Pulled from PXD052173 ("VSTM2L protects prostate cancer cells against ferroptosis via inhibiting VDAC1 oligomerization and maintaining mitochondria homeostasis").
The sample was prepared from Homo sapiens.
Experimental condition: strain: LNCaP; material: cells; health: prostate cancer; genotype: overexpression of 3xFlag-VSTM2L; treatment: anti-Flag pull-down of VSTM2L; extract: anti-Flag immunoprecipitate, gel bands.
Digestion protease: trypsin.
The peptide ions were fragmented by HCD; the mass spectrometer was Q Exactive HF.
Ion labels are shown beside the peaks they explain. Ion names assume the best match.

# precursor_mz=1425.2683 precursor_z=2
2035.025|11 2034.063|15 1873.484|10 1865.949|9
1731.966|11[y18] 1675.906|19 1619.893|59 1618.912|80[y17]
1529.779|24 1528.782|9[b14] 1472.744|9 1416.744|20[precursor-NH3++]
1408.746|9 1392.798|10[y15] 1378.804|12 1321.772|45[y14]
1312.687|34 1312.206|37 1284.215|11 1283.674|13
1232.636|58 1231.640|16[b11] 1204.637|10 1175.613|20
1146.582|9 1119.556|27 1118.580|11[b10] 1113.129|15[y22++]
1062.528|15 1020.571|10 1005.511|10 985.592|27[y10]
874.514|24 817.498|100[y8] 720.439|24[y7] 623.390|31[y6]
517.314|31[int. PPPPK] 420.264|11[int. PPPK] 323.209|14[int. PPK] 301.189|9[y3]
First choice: VQPGENSVLH(cam)LPEAPPAAPAPPPPKPGK
Estimated confidence: 30%
Other candidates: VQPGE(cam)NSVLHLPEAPPAAPAPPPPKPGK (5%)
Measured neutral mass: 2848.522 Da